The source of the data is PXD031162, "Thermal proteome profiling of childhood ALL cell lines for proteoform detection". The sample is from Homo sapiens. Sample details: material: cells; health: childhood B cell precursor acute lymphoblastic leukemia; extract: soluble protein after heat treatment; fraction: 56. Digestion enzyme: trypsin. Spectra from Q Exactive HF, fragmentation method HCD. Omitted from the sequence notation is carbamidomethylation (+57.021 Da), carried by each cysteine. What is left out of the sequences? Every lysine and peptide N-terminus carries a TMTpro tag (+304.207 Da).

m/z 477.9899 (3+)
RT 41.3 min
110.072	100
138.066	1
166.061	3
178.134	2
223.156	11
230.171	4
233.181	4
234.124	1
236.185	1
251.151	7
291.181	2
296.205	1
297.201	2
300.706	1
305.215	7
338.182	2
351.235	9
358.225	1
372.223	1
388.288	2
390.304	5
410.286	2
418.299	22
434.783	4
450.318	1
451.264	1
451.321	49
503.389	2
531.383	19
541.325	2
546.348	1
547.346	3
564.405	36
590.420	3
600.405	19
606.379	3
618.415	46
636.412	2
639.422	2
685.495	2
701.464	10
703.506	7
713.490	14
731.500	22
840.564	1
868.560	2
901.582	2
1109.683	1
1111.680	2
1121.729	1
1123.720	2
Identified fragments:
- y1+ +K, 451.32
- y2+ +I, 564.41
- y3+ +H, 701.46
- y3++, 351.24
- y5+ +SI, 901.58
- b1+ +L, 418.30
- b2+ +I, 531.38
- b3+ +S, 618.42
- b4+ +I, 731.50
- b5+ +H, 868.56
- b5++, 434.78
- b3-H2O+, 600.41
- b4-H2O+, 713.49
- a1+, 390.30
- a2+, 503.39
- a3+, 590.42
- a4+, 703.51
- a5+, 840.56
- internal-IH-CO, 223.16
- internal-IH, 251.15
- internal-SIH, 338.18
- internal-ISIH, 451.26
- imm H, 110.07
- cleaved tag, 305.22
Sequence: LISIHIK (prob. 80%) or LISLHIK (prob. 15%)
The I/L forms fit the peaks equally well.